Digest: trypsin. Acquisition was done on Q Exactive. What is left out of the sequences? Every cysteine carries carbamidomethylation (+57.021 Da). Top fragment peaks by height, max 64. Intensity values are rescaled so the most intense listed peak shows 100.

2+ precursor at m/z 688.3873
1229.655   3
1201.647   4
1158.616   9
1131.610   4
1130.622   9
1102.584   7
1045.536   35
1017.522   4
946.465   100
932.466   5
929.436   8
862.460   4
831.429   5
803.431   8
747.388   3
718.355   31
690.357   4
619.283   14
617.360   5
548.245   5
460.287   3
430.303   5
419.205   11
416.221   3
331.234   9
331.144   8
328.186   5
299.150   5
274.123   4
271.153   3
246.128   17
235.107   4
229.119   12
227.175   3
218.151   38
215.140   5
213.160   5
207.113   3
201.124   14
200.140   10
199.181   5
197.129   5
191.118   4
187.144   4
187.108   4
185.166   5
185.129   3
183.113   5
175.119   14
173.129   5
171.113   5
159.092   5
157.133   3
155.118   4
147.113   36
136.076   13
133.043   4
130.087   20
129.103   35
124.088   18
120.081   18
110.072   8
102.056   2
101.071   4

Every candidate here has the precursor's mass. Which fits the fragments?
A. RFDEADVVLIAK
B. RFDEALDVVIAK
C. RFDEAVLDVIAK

C fits best. For the b and y ions, the match counts are 9 for A, 11 for B and 14 for C.

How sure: 90%
Peaks accounted for:
102.056 Imm-E
120.081 Imm-F
129.103 y1-H2O
130.087 y1-NH3
147.113 y1
157.133 int(IA-CO)
171.113 int(AV)
185.129 int(IA)
185.166 int(VL-CO)
200.140 y2-H2O
201.124 y2-NH3
213.160 int(VL)
218.151 y2
229.119 int(LD)
328.186 int(VLD)
331.234 y3
416.221 b7^2+
419.205 b3
430.303 y4
548.245 b4
619.283 b5
690.357 a6
718.355 b6
831.429 b7
929.436 b8-NH3
946.465 b8
1045.536 b9
1130.622 a10
1158.616 b10
1201.647 y11-H2O
1229.655 b11